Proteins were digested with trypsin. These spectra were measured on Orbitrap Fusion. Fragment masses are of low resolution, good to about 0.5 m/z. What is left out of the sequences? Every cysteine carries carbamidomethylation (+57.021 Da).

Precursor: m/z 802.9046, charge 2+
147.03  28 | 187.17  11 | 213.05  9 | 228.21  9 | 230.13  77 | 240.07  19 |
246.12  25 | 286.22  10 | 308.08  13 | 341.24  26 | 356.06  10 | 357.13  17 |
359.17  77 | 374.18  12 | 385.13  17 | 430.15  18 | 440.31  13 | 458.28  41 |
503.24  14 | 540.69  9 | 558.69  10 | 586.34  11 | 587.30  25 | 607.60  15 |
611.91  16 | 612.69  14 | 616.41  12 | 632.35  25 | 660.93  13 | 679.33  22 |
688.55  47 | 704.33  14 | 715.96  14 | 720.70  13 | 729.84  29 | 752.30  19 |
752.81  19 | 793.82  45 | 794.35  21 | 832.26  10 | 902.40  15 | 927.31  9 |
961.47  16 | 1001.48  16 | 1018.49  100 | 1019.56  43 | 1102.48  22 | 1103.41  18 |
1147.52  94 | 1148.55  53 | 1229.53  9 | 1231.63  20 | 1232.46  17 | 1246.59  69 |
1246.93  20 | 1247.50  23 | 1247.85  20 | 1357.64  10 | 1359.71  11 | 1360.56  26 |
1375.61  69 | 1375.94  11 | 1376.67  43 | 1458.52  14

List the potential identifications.
TKEVEGEEAEEKVK
Confidence: confident

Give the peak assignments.
147.03  y1
213.05  b2-NH3
228.21  y2-H2O
230.13  b2
246.12  y2
341.24  b3-H2O
357.13  y3-NH3
359.17  b3
374.18  y3
440.31  b4-H2O
458.28  b4
503.24  y4
587.30  b5
616.41  a6 or b11++
632.35  y5
688.55  y12++
729.84  b13++
752.30  y13++
793.82  prec-H2O++
902.40  b8
961.47  y8
1001.48  y9-NH3
1018.49  y9
1019.56  y9 iso1
1102.48  b10
1103.41  b10 iso1
1147.52  y10
1148.55  y10 iso1
1229.53  y11-NH3
1231.63  b11
1232.46  b11 iso1
1246.59  y11
1357.64  y12-H2O
1359.71  b12
1375.61  y12

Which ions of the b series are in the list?
b2, b3, b4, b5, b8, b10, b11, b12 and b13.